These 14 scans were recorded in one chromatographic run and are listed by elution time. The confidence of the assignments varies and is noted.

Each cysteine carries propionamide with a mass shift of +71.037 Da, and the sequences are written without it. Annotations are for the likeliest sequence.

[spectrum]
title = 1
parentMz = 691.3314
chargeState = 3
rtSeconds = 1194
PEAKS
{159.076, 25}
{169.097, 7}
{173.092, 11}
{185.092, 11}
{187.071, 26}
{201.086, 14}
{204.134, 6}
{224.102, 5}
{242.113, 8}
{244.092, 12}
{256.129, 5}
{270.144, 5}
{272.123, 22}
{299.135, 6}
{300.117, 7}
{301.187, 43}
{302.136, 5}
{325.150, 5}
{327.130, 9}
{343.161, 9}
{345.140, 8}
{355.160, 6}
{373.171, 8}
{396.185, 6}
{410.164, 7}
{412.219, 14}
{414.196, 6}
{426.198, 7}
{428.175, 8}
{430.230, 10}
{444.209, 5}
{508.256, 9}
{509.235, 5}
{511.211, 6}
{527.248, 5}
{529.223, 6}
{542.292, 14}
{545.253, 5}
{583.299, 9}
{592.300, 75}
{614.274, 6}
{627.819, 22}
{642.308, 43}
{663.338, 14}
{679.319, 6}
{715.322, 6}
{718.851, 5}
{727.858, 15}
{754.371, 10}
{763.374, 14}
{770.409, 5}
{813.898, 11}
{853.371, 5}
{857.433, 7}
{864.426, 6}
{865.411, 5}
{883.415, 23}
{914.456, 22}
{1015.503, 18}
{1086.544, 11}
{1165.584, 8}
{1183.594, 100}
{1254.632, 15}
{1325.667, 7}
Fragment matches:
* 159.076 = a2+
* 169.097 = int AP
* 173.092 = int TA
* 187.071 = b2+
* 201.086 = int AE
* 204.134 = y2+
* 244.092 = b3+
* 270.144 = int PAT
* 272.123 = int AEA
* 301.187 = y3+
* 302.136 = int TAE
* 327.130 = b4-H2O+
* 343.161 = int AEAA
* 345.140 = b4+
* 373.171 = int TAEA
* 412.219 = y4-H2O+
* 414.196 = int PATGS
* 428.175 = b5-H2O+
* 430.230 = y4+
* 508.256 = y10++
* 527.248 = y5-H2O+
* 529.223 = b6-H2O+
* 542.292 = int PATGSK
* 545.253 = y5+
* 583.299 = y12-H2O++
* 592.300 = y12++
* 627.819 = y13++
* 642.308 = y6+
* 663.338 = y14++
* 718.851 = y15-H2O++
* 727.858 = y15++
* 754.371 = y16-H2O++
* 763.374 = y16++
* 770.409 = y7+
* 813.898 = y17++
* 857.433 = y8+
* 864.426 = y18++
* 914.456 = y9+
* 1015.503 = y10+
* 1086.544 = y11+
* 1165.584 = y12-H2O+
* 1183.594 = y12+
* 1254.632 = y13+
* 1325.667 = y14+
Best candidate: GEGTTTAEAAPATGSKPDEPGK
Estimated probability: 0.99
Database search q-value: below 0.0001
Measured neutral mass: 2070.972 Da

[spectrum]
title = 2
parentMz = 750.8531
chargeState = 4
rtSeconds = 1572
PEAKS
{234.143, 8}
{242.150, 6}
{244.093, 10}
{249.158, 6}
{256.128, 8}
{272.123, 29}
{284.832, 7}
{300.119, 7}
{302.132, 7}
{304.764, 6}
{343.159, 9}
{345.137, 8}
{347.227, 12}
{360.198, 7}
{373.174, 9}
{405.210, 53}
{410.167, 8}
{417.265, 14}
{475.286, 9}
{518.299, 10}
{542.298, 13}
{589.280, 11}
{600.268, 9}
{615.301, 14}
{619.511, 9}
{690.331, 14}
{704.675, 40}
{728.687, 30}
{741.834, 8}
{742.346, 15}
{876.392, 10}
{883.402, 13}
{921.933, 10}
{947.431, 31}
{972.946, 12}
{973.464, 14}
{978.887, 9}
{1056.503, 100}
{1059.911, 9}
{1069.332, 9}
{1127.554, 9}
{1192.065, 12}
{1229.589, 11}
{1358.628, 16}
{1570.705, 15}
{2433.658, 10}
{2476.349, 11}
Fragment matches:
* 244.093 = b3+
* 272.123 = int AEA
* 302.132 = int TAE
* 343.159 = int AEAA
* 345.137 = b4+
* 589.280 = y5+
* 600.268 = b7-H2O+
* 615.301 = y12++
* 690.331 = y6+
* 704.675 = y21+++
* 876.392 = y8+
* 921.933 = y18++
* 947.431 = y9+
* 1056.503 = y21++
* 1127.554 = y23++
* 1192.065 = y24++
* 1229.589 = y12+
* 1358.628 = y13+
* 1570.705 = y15+
Best candidate: GEGTTTAEAAPATGSKPDEPGKAGETPSEEK
Estimated probability: 0.90
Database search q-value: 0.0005
Measured neutral mass: 2999.383 Da

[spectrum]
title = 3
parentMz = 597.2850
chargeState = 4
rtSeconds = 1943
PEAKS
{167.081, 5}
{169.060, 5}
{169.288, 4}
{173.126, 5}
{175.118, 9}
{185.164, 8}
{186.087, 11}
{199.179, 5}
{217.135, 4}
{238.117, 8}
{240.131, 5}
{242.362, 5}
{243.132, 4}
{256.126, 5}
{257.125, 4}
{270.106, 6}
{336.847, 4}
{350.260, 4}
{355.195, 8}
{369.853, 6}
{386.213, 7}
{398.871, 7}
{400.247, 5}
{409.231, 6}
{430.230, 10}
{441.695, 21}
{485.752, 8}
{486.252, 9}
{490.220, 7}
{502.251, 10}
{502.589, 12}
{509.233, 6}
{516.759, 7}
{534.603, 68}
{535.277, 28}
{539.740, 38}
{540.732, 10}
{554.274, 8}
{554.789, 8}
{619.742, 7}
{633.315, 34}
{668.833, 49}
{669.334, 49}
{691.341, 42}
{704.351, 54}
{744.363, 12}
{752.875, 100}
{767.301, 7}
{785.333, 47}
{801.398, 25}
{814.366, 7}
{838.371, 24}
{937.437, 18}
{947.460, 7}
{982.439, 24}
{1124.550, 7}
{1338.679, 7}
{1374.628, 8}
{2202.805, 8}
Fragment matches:
* 175.118 = y1+
* 186.087 = int GQ
* 240.131 = int PAA
* 270.106 = b3+
* 369.853 = y10+++
* 386.213 = y4+
* 398.871 = y11+++
* 441.695 = b8++
* 485.752 = y9++
* 486.252 = y9++ isotope
* 490.220 = b9++
* 502.251 = y15+++
* 502.589 = y15+++ isotope
* 509.233 = b5-H2O+
* 534.603 = y16+++
* 554.274 = y10++
* 633.315 = y12++
* 668.833 = y13++
* 669.334 = y13++ isotope
* 704.351 = y14++
* 744.363 = y15-NH3++
* 752.875 = y15++
* 767.301 = b7-H2O+
* 785.333 = b7+
* 801.398 = y16++
Best candidate: GPDKEEEPPAAASHGQGWRPGGR
Estimated probability: 0.99
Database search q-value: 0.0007
Measured neutral mass: 2385.111 Da

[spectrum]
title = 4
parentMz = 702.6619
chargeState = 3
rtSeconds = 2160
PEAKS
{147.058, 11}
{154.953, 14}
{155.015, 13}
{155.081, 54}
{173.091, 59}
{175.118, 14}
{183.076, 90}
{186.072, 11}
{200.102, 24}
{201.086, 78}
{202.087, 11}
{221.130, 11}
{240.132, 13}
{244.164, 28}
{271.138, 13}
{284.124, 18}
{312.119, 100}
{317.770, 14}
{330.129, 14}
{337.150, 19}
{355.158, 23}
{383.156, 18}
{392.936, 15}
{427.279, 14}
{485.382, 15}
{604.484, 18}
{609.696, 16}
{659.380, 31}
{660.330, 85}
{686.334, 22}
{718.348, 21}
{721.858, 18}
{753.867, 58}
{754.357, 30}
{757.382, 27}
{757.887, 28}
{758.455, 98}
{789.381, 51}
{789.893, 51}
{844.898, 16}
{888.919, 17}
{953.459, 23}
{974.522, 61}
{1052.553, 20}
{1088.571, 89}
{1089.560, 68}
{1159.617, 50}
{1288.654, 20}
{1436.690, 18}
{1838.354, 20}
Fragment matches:
* 173.091 = a2+
* 183.076 = b2-H2O+
* 200.102 = int AQ
* 201.086 = b2+
* 202.087 = b2+ isotope
* 244.164 = y2+
* 271.138 = int AQA
* 312.119 = b3-H2O+
* 330.129 = b3+
* 383.156 = b4-H2O+
* 718.348 = y13++
* 753.867 = y14++
* 757.382 = y15-CH4SO++
* 757.887 = y15-CH4SO++ isotope
* 758.455 = y7+
* 789.381 = y15++
* 844.898 = y16-NH3++
* 888.919 = y17++
* 953.459 = y18++
* 974.522 = y9+
* 1088.571 = y10+
* 1159.617 = y11+
* 1288.654 = y12+
Best candidate: EAEAQAAM[Oxidation]EANSEGSLTRPK
Estimated probability: 0.99
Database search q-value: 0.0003
Measured neutral mass: 2104.964 Da

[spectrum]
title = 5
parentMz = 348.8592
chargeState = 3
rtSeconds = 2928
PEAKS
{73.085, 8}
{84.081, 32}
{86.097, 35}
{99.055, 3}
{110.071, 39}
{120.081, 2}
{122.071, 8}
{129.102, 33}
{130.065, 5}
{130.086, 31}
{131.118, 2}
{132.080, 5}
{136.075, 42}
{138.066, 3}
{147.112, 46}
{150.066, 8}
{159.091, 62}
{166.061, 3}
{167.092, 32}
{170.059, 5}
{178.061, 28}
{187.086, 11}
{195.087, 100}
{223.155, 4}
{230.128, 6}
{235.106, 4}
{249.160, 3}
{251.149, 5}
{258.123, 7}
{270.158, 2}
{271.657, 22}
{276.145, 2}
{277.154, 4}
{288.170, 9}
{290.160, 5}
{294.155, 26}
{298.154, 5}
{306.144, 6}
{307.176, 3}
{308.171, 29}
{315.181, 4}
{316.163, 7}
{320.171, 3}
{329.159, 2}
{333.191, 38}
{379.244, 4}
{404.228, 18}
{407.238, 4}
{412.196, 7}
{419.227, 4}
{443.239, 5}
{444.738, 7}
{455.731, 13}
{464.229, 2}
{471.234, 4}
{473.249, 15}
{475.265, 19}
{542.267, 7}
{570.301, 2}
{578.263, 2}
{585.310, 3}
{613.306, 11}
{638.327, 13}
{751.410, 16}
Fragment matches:
* 84.081 = immonium K-NH3
* 86.097 = immonium L/I
* 110.071 = immonium H
* 129.102 = a2+
* 130.086 = y1-NH3+
* 136.075 = immonium Y
* 147.112 = y1+
* 159.091 = immonium W
* 167.092 = int GH-CO
* 195.087 = int GH
* 223.155 = int HL-CO
* 230.128 = int AW-CO
* 235.106 = int YA
* 249.160 = int LY-CO
* 251.149 = int HL
* 258.123 = int AW
* 276.145 = b3-H2O+
* 277.154 = int LY
* 294.155 = b3+
* 306.144 = int YAA
* 308.171 = int GHL
* 315.181 = y2-H2O+
* 316.163 = y2-NH3+
* 329.159 = int AAW
* 333.191 = y2+
* 379.244 = a4+
* 404.228 = y3+
* 407.238 = b4+
* 419.227 = int LYAA
* 444.738 = y7++
* 471.234 = int GHLY
* 473.249 = y8++
* 475.265 = y4+
* 570.301 = b5+
* 638.327 = y5+
* 751.410 = y6+
Best candidate: VGHLYAAWK
Estimated probability: 0.99
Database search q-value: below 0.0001
Measured neutral mass: 1043.556 Da

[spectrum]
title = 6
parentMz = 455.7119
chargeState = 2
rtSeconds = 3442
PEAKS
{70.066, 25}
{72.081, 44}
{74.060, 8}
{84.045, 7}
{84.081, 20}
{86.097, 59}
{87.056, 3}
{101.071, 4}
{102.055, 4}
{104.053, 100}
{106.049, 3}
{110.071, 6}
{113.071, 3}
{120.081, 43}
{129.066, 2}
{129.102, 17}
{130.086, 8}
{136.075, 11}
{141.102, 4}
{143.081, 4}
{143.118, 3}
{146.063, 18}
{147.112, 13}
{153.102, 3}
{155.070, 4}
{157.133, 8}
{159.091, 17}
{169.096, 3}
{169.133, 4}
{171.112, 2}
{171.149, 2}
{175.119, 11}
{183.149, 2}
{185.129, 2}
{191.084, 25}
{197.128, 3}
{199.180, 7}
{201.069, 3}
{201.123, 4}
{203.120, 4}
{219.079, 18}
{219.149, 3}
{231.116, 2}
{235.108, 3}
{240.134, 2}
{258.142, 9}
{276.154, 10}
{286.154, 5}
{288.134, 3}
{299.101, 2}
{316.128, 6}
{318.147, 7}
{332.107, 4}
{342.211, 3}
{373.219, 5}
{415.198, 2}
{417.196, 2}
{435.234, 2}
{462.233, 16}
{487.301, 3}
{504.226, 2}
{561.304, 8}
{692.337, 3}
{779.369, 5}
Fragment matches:
* 72.081 = immonium V
* 84.045 = immonium E-H2O
* 84.081 = immonium K-NH3
* 102.055 = immonium E
* 104.053 = immonium M
* 129.102 = y1-H2O+
* 130.086 = y1-NH3+
* 147.112 = y1+
* 159.091 = immonium W
* 191.084 = a2+
* 201.069 = b2-H2O+
* 203.120 = int MV-CO
* 219.079 = b2+
* 231.116 = int MV
* 258.142 = y2-H2O+
* 276.154 = y2+
* 286.154 = int VW
* 288.134 = int WE-CO
* 316.128 = int WE
* 318.147 = int SMV
* 332.107 = b3-H2O+
* 415.198 = int VWE
* 417.196 = int MVW
* 462.233 = y3+
* 504.226 = int SMVW
* 561.304 = y4+
* 692.337 = y5+
* 779.369 = y6+
Best candidate: MSMVWEK
Estimated probability: 0.99
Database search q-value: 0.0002
Measured neutral mass: 909.409 Da

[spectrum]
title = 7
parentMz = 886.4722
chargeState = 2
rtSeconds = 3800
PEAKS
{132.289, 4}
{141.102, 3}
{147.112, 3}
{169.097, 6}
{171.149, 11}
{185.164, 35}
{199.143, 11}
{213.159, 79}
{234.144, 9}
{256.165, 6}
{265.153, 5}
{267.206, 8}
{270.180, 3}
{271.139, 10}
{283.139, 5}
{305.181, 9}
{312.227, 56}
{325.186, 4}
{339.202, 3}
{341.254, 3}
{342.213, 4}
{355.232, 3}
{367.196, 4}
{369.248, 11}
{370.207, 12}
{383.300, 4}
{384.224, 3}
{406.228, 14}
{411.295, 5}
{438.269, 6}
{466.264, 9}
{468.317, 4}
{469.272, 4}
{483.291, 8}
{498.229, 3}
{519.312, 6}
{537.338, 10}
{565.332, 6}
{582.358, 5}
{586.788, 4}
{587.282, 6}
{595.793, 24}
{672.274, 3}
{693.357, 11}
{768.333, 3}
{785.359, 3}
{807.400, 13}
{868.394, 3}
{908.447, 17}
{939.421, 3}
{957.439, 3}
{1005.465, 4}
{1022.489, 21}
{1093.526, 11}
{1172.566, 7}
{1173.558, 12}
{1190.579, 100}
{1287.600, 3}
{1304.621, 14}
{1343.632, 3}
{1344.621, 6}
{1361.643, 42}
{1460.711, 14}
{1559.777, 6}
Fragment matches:
* 141.102 = int PA-CO
* 147.112 = y1+
* 169.097 = int PA
* 171.149 = int VV-CO
* 185.164 = a2+
* 199.143 = int VV
* 213.159 = b2+
* 234.144 = y2+
* 256.165 = int VVG
* 271.139 = int VGN
* 283.139 = int NPA
* 305.181 = y3+
* 312.227 = b3+
* 369.248 = int IVVG
* 370.207 = int VVGN
* 383.300 = a4+
* 406.228 = y4+
* 411.295 = b4+
* 468.317 = b5+
* 498.229 = int PANTN
* 519.312 = y5+
* 565.332 = b6-NH3+
* 582.358 = b6+
* 586.788 = y11-H2O++
* 587.282 = y11-NH3++
* 595.793 = y11++
* 672.274 = int PANTNC
* 693.357 = y6+
* 807.400 = y7+
* 908.447 = y8+
* 1005.465 = y9-NH3+
* 1022.489 = y9+
* 1093.526 = y10+
* 1172.566 = y11-H2O+
* 1173.558 = y11-NH3+
* 1190.579 = y11+
* 1287.600 = y12-NH3+
* 1304.621 = y12+
* 1343.632 = y13-H2O+
* 1344.621 = y13-NH3+
* 1361.643 = y13+
* 1460.711 = y14+
* 1559.777 = y15+
Best candidate: VIVVGNPANTNCLTASK
Estimated probability: 0.99
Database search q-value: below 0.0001
Measured neutral mass: 1770.930 Da

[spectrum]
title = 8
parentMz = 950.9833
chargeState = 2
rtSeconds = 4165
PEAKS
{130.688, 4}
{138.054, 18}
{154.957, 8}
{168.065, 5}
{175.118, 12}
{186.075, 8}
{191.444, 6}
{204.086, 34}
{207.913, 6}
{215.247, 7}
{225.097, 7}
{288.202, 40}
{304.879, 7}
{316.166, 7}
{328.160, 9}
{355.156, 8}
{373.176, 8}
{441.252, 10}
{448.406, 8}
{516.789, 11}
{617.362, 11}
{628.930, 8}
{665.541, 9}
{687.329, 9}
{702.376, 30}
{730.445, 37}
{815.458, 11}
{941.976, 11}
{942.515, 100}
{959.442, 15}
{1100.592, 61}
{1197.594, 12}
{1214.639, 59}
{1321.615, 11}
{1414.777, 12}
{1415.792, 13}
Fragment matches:
* 175.118 = y1+
* 288.202 = y2+
* 355.156 = b3-H2O+
* 373.176 = b3+
* 617.362 = y5+
* 687.329 = b6+
* 730.445 = y6+
* 941.976 = p-H2O++
* 942.515 = y8+
* 959.442 = b9+
* 1100.592 = y10+
* 1214.639 = y11+
Best candidate: KDENSINGTPDITVEIR
Estimated probability: 0.99
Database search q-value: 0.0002
Measured neutral mass: 1899.952 Da

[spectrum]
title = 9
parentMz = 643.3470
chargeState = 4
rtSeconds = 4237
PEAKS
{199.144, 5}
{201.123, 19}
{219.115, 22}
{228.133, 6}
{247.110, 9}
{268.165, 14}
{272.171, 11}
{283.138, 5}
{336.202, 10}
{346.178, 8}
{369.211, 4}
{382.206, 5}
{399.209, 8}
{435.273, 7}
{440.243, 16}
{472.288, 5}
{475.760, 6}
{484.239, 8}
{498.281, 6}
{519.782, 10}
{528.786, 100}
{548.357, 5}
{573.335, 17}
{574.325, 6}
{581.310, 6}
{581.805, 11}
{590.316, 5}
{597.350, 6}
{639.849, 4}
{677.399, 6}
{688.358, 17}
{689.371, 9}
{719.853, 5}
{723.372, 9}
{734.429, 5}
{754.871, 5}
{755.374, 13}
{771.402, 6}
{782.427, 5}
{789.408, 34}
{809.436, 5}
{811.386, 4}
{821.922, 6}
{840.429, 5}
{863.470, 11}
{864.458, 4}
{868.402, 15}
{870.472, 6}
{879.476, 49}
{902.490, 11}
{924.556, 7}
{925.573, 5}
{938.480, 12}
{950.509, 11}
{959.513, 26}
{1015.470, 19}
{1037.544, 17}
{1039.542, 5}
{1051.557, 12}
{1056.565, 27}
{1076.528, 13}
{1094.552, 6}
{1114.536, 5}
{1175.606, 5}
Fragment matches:
* 199.144 = b2+
* 283.138 = int PGQ
* 336.202 = b3+
* 382.206 = int PGQV
* 399.209 = y3+
* 435.273 = b4+
* 440.243 = y8++
* 475.760 = b9++
* 498.281 = y4+
* 548.357 = b5+
* 581.310 = y11-H2O++
* 581.805 = y11-NH3++
* 590.316 = y11++
* 597.350 = y5+
* 639.849 = y12++
* 677.399 = b6+
* 734.429 = b7+
* 782.427 = y7+
* 863.470 = b8+
* 879.476 = y8+
* 938.480 = y19-H2O++
* 950.509 = b9+
* 1051.557 = y10+
* 1076.528 = b11-H2O+
* 1094.552 = b11+
* 1175.606 = b12-H2O+
Best candidate: VVHVLEGESGSVVVQTAPGQVVSHR
Estimated probability: 0.99
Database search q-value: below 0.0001
Measured neutral mass: 2569.359 Da
Probably mixed in: TAVFGFETSEAK (2+), giving y7+ 811.386, y8+ 868.402, y9+ 1015.470, y10+ 1114.536

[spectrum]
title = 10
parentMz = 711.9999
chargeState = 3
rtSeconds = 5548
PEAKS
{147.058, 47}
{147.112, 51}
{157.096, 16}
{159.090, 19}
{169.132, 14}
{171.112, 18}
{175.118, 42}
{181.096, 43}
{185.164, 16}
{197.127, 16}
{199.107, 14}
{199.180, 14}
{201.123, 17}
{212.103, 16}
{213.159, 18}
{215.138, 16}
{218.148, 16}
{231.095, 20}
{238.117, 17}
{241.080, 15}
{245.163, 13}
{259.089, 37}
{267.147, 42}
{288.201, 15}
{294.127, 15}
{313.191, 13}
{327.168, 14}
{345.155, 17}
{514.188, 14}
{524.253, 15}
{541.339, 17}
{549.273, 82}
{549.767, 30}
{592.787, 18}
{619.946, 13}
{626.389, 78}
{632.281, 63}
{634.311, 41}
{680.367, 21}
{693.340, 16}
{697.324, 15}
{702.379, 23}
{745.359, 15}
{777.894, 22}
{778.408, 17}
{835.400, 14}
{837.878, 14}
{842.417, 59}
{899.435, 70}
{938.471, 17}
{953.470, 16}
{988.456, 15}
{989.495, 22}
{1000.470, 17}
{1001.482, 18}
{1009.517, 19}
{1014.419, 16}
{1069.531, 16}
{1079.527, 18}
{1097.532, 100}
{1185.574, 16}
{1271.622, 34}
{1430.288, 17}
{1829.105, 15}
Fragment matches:
* 147.112 = y1+
* 171.112 = int GL
* 181.096 = int PT-H2O
* 199.107 = int PT
* 201.123 = int LS
* 231.095 = a2+
* 241.080 = b2-H2O+
* 259.089 = b2+
* 267.147 = y2-NH3+
* 345.155 = int CGL
* 549.273 = y10++
* 592.787 = y11++
* 632.281 = y5+
* 745.359 = y6+
* 777.894 = y15++
* 842.417 = y7+
* 899.435 = y8+
* 938.471 = y17++
* 1000.470 = y9+
* 1001.482 = y9+ isotope
* 1079.527 = y10-H2O+
* 1097.532 = y10+
* 1271.622 = y12+
Best candidate: EEFCGLLSSPTGPLSSCHK
Estimated probability: 0.99
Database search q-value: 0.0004
Measured neutral mass: 2132.978 Da

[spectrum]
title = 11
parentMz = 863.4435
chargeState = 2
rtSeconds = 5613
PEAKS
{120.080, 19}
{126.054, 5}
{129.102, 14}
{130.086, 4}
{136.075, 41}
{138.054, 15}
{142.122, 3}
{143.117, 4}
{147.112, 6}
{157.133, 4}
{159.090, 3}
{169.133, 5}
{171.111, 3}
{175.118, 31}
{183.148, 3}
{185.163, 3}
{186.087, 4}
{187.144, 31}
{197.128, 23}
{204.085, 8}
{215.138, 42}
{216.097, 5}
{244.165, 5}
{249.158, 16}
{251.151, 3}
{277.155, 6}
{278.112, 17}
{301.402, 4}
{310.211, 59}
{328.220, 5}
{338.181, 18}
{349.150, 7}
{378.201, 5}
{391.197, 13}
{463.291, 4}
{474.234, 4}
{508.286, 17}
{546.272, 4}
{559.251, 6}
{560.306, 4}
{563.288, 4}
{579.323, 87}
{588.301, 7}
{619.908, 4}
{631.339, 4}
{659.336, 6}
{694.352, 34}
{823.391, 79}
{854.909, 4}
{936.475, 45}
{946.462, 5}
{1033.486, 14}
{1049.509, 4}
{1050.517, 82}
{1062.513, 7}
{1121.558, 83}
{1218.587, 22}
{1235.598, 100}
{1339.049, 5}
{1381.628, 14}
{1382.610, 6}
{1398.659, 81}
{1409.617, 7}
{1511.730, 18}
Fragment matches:
* 136.075 = immonium Y
* 143.117 = int GI-CO
* 171.111 = int GI
* 175.118 = y1+
* 186.087 = int NA
* 187.144 = a2+
* 197.128 = b2-H2O+
* 215.138 = b2+
* 249.158 = int IY-CO
* 277.155 = int IY
* 278.112 = int YN
* 310.211 = b3-H2O+
* 328.220 = b3+
* 338.181 = y2+
* 349.150 = int YNA
* 378.201 = int TIY
* 391.197 = int IYN
* 508.286 = y4+
* 579.323 = y5+
* 588.301 = b5-NH3+
* 659.336 = b6-NH3+
* 694.352 = y6+
* 823.391 = y7+
* 936.475 = y8+
* 1033.486 = y9-NH3+
* 1050.517 = y9+
* 1121.558 = y10+
* 1218.587 = b11+
* 1235.598 = y11+
* 1381.628 = y12-NH3+
* 1398.659 = y12+
* 1511.730 = y13+
Best candidate: LTIYNANIEDAGIYR
Estimated probability: 0.99
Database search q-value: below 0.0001
Measured neutral mass: 1724.872 Da

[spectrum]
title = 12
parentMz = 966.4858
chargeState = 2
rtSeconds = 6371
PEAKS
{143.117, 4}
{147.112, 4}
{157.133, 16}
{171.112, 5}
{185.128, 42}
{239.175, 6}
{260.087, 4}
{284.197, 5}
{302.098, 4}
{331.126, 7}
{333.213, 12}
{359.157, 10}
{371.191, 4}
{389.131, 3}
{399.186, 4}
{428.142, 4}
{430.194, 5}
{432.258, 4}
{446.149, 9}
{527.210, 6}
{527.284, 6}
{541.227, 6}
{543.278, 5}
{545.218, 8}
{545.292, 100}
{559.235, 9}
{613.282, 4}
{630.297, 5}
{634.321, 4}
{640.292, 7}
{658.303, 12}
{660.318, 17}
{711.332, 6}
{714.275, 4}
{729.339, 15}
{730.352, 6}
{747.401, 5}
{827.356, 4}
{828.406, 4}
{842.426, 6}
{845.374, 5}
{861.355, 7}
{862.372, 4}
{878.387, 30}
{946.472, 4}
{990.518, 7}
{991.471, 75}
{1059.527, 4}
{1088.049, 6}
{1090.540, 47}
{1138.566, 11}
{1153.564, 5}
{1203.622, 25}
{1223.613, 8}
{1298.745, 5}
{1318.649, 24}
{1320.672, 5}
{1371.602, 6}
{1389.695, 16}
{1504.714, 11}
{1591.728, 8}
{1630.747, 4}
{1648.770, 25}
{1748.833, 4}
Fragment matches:
* 157.133 = a2+
* 185.128 = b2+
* 284.197 = b3+
* 842.426 = y7+
* 1090.540 = b11+
* 1648.770 = y15+
Best candidate: IAVGGFRAGSCGRSFGYR
Estimated probability: 0.60
Measured neutral mass: 1930.957 Da

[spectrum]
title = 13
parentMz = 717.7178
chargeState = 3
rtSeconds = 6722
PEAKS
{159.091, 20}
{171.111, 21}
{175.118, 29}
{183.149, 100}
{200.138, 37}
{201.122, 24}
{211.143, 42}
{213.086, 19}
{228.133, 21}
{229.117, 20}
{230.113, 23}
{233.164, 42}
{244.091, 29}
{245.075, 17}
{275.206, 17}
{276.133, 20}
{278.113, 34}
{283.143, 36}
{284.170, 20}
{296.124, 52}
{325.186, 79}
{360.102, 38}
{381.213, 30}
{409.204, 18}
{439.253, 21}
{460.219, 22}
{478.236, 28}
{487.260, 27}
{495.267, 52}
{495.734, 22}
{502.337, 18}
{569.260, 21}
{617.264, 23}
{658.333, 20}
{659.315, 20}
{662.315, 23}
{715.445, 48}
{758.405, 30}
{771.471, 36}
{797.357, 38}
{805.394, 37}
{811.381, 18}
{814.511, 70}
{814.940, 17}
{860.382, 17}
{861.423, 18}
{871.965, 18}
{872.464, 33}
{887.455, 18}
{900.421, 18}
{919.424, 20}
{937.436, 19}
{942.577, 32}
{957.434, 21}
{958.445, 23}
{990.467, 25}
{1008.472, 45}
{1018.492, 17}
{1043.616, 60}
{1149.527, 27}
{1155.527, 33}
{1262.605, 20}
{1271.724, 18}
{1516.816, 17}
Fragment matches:
* 275.206 = y2+
* 278.113 = b3-H2O+
* 296.124 = b3+
* 325.186 = int PIN
* 360.102 = int DED
* 381.213 = a4+
* 409.204 = b4+
* 502.337 = y4+
* 715.445 = y6+
* 758.405 = y13++
* 814.511 = y7+
* 814.940 = y14++
* 871.965 = y15++
* 872.464 = y15++ isotope
* 942.577 = y8+
* 1043.616 = y9+
* 1271.724 = y11+
Best candidate: [Gln->pyro-Glu]-QSPINIDEDLTQVNVNLKK
Estimated probability: 0.99
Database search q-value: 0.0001
Measured neutral mass: 2150.132 Da
Probably mixed in: LGTEEFPLIDQTFYPNHK (3+), giving b2+ 171.111, y2+ 284.170, y4+ 495.267, y5+ 658.333, y6+ 805.394, y9+ 1149.527, y10+ 1262.605

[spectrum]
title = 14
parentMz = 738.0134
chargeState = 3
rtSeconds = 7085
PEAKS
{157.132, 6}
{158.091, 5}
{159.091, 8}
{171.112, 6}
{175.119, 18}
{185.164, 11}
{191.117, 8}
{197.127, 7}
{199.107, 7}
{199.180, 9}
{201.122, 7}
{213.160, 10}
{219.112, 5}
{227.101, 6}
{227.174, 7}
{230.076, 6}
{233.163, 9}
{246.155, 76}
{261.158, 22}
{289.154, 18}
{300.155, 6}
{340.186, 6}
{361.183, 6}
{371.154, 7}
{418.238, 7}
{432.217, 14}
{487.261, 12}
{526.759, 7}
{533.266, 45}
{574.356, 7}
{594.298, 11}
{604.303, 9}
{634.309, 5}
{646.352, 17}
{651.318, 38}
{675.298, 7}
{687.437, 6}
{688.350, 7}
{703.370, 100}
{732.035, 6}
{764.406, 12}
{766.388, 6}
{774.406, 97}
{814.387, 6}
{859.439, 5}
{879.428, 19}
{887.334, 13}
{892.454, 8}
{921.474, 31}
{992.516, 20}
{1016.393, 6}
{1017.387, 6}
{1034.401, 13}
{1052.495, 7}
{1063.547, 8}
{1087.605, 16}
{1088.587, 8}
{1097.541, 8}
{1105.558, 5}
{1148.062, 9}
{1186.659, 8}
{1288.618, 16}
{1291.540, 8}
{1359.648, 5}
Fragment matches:
* 158.091 = y1-NH3+
* 171.112 = int GL
* 175.119 = y1+
* 191.117 = int AF-CO
* 219.112 = int AF
* 230.076 = int DN
* 246.155 = y2+
* 300.155 = int ALD
* 361.183 = y3+
* 432.217 = y4+
* 533.266 = y5+
* 646.352 = y6+
* 703.370 = y7+
* 774.406 = y8+
* 921.474 = y9+
* 992.516 = y10+
* 1291.540 = b11+
Best candidate: ICALDDNVCMAFAGLTADAR
Estimated probability: 0.99
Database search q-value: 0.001
Measured neutral mass: 2211.018 Da

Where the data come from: Sample organism: Homo sapiens. Conditions of this sample: material: brain tissue, Brodmann area 39; extract: sarkosyl-insoluble fraction; clinical group: progressive supranuclear palsy. Protease: trypsin. These are HCD spectra acquired on Q Exactive HF.